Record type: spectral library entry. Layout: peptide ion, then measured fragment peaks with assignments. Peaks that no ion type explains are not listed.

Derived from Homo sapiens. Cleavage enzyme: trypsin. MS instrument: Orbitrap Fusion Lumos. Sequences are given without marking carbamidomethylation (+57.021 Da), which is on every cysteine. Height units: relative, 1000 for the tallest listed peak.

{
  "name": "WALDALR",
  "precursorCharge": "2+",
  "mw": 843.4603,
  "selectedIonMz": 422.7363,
  "mz": [158.0942,159.0912,175.1184,230.1278,258.1221,288.2017,294.1818,359.2400,474.2677,587.3507,658.3878],
  "ab": [250,832,672,284,97,136,183,574,387,838,1000],
  "ann": ["y(1)-NH3","imm. W","y(1)","a(2)","b(2)","y(2)","y(5) 2+","y(3)","y(4)","y(5)","y(6)"]
}
Match confidence: confident, 99%

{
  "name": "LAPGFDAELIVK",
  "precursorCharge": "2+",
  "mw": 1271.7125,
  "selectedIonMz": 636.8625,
  "mz": [120.0800,127.0857,129.1014,130.0854,147.1118,155.0805,157.1327,185.1275,228.1719,246.1803,302.1483,359.2634,417.1759,429.1980,472.3501,488.2125,544.8024,580.3234,601.3925,617.2556,672.4288,787.4546,934.5221,991.5430,1088.5958],
  "ab": [253,54,109,65,187,228,156,99,22,147,56,44,152,44,77,22,1000,36,50,75,119,209,208,505,194],
  "ann": ["imm. F","PG-CO internal","y(1)-H2O","y(1)-NH3","y(1)","PG internal","a(2)","b(2)","y(2)-H2O","y(2)","PGF internal","y(3)","PGFD internal","DAEL internal","y(4)","PGFDA internal","y(10) 2+","y(11) 2+","y(5)","PGFDAE internal","y(6)","y(7)","y(8)","y(9)","y(10)"]
}
Match confidence: confident, 99%

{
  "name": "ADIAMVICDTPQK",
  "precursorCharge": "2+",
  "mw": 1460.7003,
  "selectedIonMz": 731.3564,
  "mz": [175.0894,185.1282,187.0709,201.1239,203.0848,226.1188,229.1179,258.1447,272.1607,300.1556,302.1541,343.1979,354.2113,371.1928,372.2245,377.1131,389.1494,415.2367,473.2724,488.2187,502.2347,588.2990,601.3011,748.3303,843.4092,861.4138,960.4826,1073.5211,1091.5229,1162.5602],
  "ab": [70,87,95,67,116,206,73,73,82,707,80,120,94,433,1000,76,154,76,371,88,217,135,125,530,74,938,787,76,621,459],
  "ann": ["AM-CO internal","IA internal","b(2)","DI-CO internal","AM internal","PQ internal","DI internal","y(2)-NH3","a(3)","b(3)","AMV internal","a(4)","y(3)-H2O","b(4)","y(3)","CDT internal","ICD internal","IAMV internal","y(4)","VICD internal","b(5)","y(5)","b(6)","y(6)","y(7)-H2O","y(7)","y(8)","y(9)-H2O","y(9)","y(10)"]
}
Match confidence: confident, 99%

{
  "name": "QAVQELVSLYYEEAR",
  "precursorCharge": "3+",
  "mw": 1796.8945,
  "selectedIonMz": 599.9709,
  "mz": [175.1190,243.1332,299.1721,504.2404,556.2744,667.3040,669.3585,830.3701,1030.4852],
  "ab": [136,247,180,539,237,962,220,1000,582],
  "ann": ["y(1)","EL internal","b(3)","y(4)","b(5)","y(5)","b(6)","y(6)","y(8)"]
}
Match confidence: confident, 99%